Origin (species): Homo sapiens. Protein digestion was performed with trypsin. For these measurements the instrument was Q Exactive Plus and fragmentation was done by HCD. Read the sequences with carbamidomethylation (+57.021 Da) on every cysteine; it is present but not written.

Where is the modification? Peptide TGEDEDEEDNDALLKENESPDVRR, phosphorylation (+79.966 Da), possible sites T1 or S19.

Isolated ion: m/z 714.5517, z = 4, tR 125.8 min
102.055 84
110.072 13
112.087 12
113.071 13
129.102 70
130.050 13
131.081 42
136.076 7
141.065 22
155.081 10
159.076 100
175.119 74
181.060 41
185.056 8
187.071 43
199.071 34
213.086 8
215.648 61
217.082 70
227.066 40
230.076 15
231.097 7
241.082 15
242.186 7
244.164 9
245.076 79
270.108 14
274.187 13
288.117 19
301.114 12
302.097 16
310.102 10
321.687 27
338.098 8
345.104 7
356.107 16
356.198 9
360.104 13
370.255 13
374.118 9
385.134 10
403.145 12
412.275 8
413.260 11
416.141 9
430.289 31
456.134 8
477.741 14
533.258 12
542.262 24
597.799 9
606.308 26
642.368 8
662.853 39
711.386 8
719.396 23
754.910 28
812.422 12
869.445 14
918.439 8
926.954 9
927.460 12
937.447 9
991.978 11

Site: S19. Peptide: TGEDEDEEDNDALLKENES(+79.97)PDVRR. The modification must be on S19, not on T1, to fit b2 at 159.076, b3 at 288.117 and b4 at 403.145.

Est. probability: 0.99
Ion assignments:
159.076  b2
102.055  immonium E
245.076  internal ED
175.119  y1
217.082  internal ED-CO
215.648  y3^2+
187.071  internal GE
131.081  a2
227.066  internal ED-H2O
662.853  y11-H3PO4^2+
430.289  y3
754.910  y13-H3PO4^2+
321.687  y5^2+
606.308  y10-H3PO4^2+
542.262  y9-H3PO4^2+
719.396  y12-H3PO4^2+
141.065  b2-H2O
288.117  b3
302.097  internal GED
356.107  internal EDE-H2O
230.076  internal DN
270.108  b3-H2O
477.741  y8-H3PO4^2+
869.445  y15-H3PO4^2+
360.104  internal DED
112.087  immonium R-NH3
301.114  internal NDA
403.145  b4
927.460  y16-H3PO4^2+ 13C
812.422  y14-H3PO4^2+
413.260  y3-NH3
385.134  b4-H2O
374.118  internal EDE
356.198  y6-H3PO4^2+
926.954  y16-H3PO4^2+
416.141  internal DNDA
711.386  y6-H3PO4
213.086  internal PD
412.275  y3-H2O
642.368  y5
918.439  y15^2+
345.104  internal DND
242.186  internal LK